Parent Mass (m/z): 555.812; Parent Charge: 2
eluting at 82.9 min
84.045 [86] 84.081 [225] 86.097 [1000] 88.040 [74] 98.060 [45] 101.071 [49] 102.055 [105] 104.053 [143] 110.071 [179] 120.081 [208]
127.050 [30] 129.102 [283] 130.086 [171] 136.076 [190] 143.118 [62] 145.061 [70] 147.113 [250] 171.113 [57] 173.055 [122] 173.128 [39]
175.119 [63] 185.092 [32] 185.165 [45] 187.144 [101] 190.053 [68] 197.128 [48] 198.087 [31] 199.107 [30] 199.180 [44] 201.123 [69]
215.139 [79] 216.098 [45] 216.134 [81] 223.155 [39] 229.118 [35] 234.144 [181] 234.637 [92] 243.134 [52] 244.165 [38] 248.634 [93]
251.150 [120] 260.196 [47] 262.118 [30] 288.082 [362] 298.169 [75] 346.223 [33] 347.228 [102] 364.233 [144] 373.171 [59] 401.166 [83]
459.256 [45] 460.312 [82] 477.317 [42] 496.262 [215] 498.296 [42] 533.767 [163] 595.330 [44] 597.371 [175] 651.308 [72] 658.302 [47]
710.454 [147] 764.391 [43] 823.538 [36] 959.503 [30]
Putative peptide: DGDIIHILSK, high, 99%
PTMs: none | Elemental formula: C49H83N13O16 | Monoisotopic mass: 1109.6081 Da | Matched intensity: 63% | Bonds covered: 9 of 9 | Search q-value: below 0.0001 | Protein match: Osteoclast-stimulating factor 1 (CD2AP, A0A671TZT2) | Protein positions: 300-309 | Species: Sparus aurata | Neutral mass: 1109.609 Da
Annotation: {"147.113": "y1+ +K", "234.144": "y2+ +S", "347.228": "y3+ +L", "460.312": "y4+ +I", "597.371": "y5+ +H", "710.454": "y6+ +I", "823.538": "y7+ +I", "498.296": "y9++ +GD", "173.055": "b2+ +DG", "288.082": "b3+ +D", "401.166": "b4+ +I", "651.308": "b6+ +IH", "764.391": "b7+ +I", "129.102": "y1-H2O+", "130.086": "y1-NH3+", "216.134": "y2-H2O+", "88.040": "a1+", "145.061": "a2+", "373.171": "a4+", "173.128": "int. LS-CO", "201.123": "int. LS", "223.155": "int. IH-CO", "229.118": "int. DI", "251.150": "int. IH", "364.233": "int. IIH", "477.317": "int. IIHI", "84.081": "Imm-K-NH3", "86.097": "Imm-L/I", "110.071": "Imm-H"}

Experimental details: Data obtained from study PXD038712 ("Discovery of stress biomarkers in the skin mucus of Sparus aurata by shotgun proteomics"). The biological source of the sample is Sparus aurata. Proteins were digested with trypsin. Spectra were acquired on Q Exactive.